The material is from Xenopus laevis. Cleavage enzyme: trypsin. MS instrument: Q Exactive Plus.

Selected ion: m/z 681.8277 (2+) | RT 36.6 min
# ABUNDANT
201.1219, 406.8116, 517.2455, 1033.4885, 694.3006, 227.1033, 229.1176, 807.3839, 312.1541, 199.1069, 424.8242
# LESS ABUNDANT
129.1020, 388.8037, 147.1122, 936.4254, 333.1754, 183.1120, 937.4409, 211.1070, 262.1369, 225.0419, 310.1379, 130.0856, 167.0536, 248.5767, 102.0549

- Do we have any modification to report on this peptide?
  No, none.

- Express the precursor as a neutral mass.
  Subtract 1.00728 from the m/z and multiply the result by 2: 1361.641 Da.

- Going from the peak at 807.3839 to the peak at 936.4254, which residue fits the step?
  A gap of 129.0415 fits glutamate (E), residue mass 129.0426.

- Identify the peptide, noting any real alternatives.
  EVTPEITEMADK
P(correct): 0.99

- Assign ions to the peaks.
  * 201.1219 = a2
* 517.2455 = y9++
* 1033.4885 = y9
* 694.3006 = y6
* 227.1033 = int PE
* 229.1176 = b2
* 807.3839 = y7
* 312.1541 = b3-H2O
* 199.1069 = int TP
* 129.1020 = y1-H2O
* 147.1122 = y1
* 936.4254 = y8
* 333.1754 = y3
* 211.1070 = b2-H2O
* 262.1369 = y2
* 130.0856 = y1-NH3
* 102.0549 = a1

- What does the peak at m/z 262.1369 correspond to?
  Peak at m/z 262.1369, assigned y2: the last 2 residues (DK), charge 1+.